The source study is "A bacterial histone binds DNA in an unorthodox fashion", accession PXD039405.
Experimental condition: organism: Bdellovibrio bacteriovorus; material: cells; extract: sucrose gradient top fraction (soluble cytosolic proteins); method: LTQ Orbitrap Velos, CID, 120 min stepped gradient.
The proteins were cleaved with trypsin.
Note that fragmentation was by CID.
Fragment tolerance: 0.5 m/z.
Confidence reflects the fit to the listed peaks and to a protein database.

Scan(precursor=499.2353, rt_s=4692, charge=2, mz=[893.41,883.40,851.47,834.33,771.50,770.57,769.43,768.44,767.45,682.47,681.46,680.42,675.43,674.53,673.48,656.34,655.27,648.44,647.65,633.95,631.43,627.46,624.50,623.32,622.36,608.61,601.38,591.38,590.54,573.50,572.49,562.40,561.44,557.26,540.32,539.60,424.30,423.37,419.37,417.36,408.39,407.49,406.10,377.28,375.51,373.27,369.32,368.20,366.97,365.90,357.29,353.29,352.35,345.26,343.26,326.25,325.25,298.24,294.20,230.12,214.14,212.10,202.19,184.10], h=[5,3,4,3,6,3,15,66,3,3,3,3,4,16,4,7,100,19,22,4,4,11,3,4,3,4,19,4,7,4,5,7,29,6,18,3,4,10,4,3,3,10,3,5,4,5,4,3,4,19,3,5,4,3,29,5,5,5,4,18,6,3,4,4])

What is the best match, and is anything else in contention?
NDIDVFM(+15.99)K (almost certain, 99%)

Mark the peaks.
294.20 (y2); 540.32 (y4); 655.27 (y5); 768.44 (y6); 883.40 (y7); 230.12 (b2); 343.26 (b3); 557.26 (b5); 851.47 (b7); 212.10 (b2-H2O); 325.25 (b3-H2O); 834.33 (b7-NH3); 202.19 (a2); 656.34 (y5 isotope); 769.43 (y6 isotope)

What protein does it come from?
Thiol:disulfide interchange protein (B9G79_04535, A0A1Z3N608, Bdellovibrio bacteriovorus), residues 113 to 120.

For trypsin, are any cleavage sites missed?
Zero.